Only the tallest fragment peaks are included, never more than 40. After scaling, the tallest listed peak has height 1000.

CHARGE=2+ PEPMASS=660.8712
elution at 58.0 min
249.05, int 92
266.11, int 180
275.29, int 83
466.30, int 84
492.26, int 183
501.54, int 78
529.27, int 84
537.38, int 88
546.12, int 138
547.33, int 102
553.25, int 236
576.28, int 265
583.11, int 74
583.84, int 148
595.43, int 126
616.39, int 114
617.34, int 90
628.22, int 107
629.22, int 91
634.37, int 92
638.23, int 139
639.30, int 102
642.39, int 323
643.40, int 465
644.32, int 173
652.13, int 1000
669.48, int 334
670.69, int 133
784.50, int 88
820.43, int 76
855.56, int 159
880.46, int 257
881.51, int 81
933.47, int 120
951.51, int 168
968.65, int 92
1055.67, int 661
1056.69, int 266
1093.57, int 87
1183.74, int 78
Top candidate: HQSLADPALLAGK
Estimated confidence: firm
Molecular formula: C58H97N17O18
Theoretical neutral mass: 1319.7197 Da
Bond coverage: 9 of 12
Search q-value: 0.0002
Explained peaks: 275.29 is y3, 501.54 is y5, 669.48 is y7, 784.50 is y8, 855.56 is y9, 968.65 is y10, 1055.67 is y11, 1183.74 is y12, 266.11 is b2, 466.30 is b4, 537.38 is b5, 820.43 is b8, 933.47 is b9, 249.05 is b2-17, 634.37 is b6-18, 652.13 is precursor-18^2, 1056.69 is y11 isotope

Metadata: Material from Myxococcus xanthus DK 1622 was analysed. Sample details: strain: DK1622; material: colony cells from interaction zone; medium: CTT agar (1.5%); pairing: wild type with wild type (non-boundary); genotype: wild type. Enzyme: trypsin. For these measurements the instrument was LTQ Orbitrap Velos and fragmentation was done by CID. Low-resolution MS/MS; allow 0.5 m/z on fragment masses.